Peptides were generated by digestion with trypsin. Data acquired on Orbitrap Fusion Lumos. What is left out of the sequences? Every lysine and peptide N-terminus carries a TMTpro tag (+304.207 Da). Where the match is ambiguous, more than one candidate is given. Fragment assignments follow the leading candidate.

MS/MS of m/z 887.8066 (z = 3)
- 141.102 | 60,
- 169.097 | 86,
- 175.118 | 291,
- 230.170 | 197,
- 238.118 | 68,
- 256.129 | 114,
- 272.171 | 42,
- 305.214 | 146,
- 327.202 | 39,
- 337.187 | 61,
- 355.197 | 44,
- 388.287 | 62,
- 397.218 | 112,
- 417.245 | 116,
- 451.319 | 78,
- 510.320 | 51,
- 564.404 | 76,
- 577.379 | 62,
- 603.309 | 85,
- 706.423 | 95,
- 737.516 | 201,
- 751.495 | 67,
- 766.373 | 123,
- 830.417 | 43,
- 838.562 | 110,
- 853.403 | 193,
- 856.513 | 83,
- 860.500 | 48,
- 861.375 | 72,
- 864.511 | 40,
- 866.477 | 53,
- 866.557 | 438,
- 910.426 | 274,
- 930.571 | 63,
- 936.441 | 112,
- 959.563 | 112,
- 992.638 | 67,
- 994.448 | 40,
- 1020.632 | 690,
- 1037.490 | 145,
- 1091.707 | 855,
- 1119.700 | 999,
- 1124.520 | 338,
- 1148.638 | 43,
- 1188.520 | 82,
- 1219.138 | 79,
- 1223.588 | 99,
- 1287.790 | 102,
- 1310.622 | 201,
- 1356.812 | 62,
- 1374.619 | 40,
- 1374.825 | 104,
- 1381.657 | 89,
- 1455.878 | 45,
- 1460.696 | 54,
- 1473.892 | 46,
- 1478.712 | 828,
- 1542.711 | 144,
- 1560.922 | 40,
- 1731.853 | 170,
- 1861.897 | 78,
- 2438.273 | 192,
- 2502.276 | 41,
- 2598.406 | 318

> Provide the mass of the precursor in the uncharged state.
The m/z less the proton mass (1.00728), all multiplied by 3, is 2660.398 Da.

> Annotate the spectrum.
175.12 y1
238.12 internal PAS-H2O
256.13 internal PAS
305.21 tag ion
355.20 internal VPAS
417.25 y3
603.31 y5
737.52 b1
766.37 y6
838.56 a2
853.40 y7
866.48 precursor-CH4SO+++
866.56 b2
936.44 y8-CH4SO
992.64 a4
1020.63 b4
1037.49 y9-CH4SO
1091.71 a5
1119.70 b5
1124.52 y10-CH4SO
1188.52 y10
1223.59 y11-CH4SO
1287.79 b7
1310.62 y12-CH4SO
1356.81 b8-H2O
1374.62 y12
1374.83 b8
1381.66 y13-CH4SO
1455.88 b9-H2O
1473.89 b9
1478.71 y14-CH4SO
1542.71 y14
1560.92 b10
1731.85 y17-CH4SO

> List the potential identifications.
KEPGVPASVSTM[Oxidation]SYGELER
Estimated probability: 99%

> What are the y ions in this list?
y1, y3, y5, y6, y7, y10, y12 and y14.

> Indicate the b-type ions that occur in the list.
b1, b2, b4, b5, b7, b8, b9 and b10.

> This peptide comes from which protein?
Myosin-14 (Myh14, Q6URW6), residues 222 to 240.

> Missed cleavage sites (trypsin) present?
Count: 1. Location: after K1.